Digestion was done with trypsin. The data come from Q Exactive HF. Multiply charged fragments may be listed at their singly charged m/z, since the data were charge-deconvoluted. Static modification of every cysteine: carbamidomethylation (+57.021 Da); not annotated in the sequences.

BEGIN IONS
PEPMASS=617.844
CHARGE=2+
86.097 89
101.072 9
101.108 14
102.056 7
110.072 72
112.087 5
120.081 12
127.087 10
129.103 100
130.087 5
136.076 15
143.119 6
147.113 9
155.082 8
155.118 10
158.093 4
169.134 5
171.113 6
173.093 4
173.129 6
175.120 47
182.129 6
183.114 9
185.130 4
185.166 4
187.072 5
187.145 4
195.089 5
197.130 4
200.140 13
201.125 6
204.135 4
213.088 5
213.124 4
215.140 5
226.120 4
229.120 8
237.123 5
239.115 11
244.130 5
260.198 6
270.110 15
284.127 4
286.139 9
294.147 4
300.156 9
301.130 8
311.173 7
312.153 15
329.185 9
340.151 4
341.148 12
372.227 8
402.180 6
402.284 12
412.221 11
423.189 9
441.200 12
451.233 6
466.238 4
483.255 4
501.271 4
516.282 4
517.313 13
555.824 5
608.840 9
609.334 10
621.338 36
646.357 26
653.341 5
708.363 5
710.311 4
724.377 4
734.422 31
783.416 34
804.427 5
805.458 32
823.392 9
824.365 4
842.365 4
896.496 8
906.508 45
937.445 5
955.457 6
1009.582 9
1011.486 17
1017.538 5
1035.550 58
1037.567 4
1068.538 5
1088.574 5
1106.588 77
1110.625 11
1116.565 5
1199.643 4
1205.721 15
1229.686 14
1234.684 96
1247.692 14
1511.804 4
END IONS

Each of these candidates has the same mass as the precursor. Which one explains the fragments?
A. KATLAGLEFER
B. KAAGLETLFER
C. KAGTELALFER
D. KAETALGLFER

Which one? D, KAETALGLFER.

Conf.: confident, 99%
Fragment assignments: precursor 1234.684, L/I immonium 86.097, y10 1106.588, y9 1035.550, y1 175.120, y8 906.508, y5 621.338, y7 805.458, y6 734.422, b3-NH3 312.153, a1 101.108, b2 200.140, F immonium 120.081, b4-H2O 412.221, precursor-NH3++ 609.334, precursor-H2O++ 608.840, b3 329.185, b2-NH3 183.114, internal TA-H2O 155.082, y5++ 311.173, E immonium 102.056, y3 451.233, internal LG-CO 143.119, internal LG 171.113, b2-H2O 182.129, y9-H2O 1017.538, y10-H2O 1088.574, R-NH3 immonium 112.087, internal TA 173.093, y1-NH3 158.093, b5-H2O 483.255, internal AL 185.130, b5 501.271